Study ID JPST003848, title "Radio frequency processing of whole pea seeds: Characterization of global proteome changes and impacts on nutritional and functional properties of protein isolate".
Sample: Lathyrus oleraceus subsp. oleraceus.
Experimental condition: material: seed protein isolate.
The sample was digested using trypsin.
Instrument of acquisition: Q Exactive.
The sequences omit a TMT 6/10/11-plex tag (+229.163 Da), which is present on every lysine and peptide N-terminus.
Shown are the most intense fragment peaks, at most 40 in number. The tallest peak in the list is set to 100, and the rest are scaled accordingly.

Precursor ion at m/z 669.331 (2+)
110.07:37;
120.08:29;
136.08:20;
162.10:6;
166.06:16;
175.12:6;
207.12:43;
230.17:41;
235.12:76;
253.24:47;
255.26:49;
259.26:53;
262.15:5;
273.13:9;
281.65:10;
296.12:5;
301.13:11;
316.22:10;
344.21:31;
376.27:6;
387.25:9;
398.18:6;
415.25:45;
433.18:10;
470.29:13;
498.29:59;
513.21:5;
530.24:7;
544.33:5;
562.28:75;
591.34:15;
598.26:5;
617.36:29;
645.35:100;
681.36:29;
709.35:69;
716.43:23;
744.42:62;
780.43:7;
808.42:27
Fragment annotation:
- 296.12: y2 +YN
- 433.18: y3 +H
- 530.24: y4 +P
- 344.21: b1 +N
- 415.25: b2 +A
- 562.28: b3 +M[Oxidation]
- 709.35: b4 +F
- 808.42: b5 +V
- 513.21: y4-NH3
- 498.29: b3-CH4SO
- 645.35: b4-CH4SO
- 744.42: b5-CH4SO
- 316.22: a1
- 387.25: a2
- 681.36: a4
- 780.43: a5
- 398.18: int PHY
- 110.07: Imm-H
- 120.08: Imm-F
- 136.08: Imm-Y
- 230.17: intact tag
Candidate: NAM[Oxidation]FVPHYN
Posterior probability: 0.99
PTMs: oxidation on M3 | Monoisotopic mass: 1336.6437 Da | Matched intensity: 62% | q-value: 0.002 | Observed mass: 1336.647 Da | Specificity: one end was not made by the enzyme